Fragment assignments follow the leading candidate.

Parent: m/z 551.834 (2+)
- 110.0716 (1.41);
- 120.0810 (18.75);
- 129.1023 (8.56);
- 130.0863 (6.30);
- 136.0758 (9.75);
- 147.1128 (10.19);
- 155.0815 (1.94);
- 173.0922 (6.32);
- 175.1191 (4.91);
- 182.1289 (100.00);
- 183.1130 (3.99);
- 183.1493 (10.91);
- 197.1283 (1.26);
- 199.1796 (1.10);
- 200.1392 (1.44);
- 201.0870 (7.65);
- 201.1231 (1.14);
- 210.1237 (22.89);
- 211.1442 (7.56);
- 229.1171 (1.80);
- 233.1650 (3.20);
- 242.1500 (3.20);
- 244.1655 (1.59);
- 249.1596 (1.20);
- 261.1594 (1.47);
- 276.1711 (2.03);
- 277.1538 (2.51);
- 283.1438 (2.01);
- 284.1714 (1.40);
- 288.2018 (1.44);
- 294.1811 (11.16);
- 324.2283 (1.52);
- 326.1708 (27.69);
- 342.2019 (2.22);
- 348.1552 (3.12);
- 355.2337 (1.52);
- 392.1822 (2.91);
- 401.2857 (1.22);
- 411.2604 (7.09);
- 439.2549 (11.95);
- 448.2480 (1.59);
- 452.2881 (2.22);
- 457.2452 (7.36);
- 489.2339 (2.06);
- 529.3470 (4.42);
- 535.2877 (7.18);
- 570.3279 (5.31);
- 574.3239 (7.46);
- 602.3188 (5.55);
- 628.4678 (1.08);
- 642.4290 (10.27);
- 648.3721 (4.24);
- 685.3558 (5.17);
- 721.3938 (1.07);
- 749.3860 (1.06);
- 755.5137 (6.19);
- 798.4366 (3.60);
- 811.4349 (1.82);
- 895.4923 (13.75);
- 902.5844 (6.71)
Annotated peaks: 175.1191 y1+ | 288.2018 y2+ | 401.2857 y3+ | 529.3470 y4+ | 642.4290 y5+ | 755.5137 y6+ | 902.5844 y7+ | 201.0870 b2+ | 348.1552 b3+ | 574.3239 b5+ | 685.3558 b6-NH3+ | 798.4366 b7-NH3+ | 173.0922 a2+ | 355.2337 internal LLQ | 120.0810 imm. F
ID: AEFLLQLLR
Match confidence: 99%
Alternative assignments: none close
Modifications: none; Elemental formula: C52H87N13O13; Calculated monoisotopic mass: 1101.6546 Da; Intensity explained: 21%; Backbone bonds with an ion: 7 of 8; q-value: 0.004; Measured neutral mass: 1101.653 Da

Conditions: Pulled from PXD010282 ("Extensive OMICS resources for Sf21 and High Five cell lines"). Organisms in this study: Spodoptera frugiperda and Trichoplusia ni. Proteins were digested with trypsin. The software merged each recognised isotope cluster into one peak at charge 1.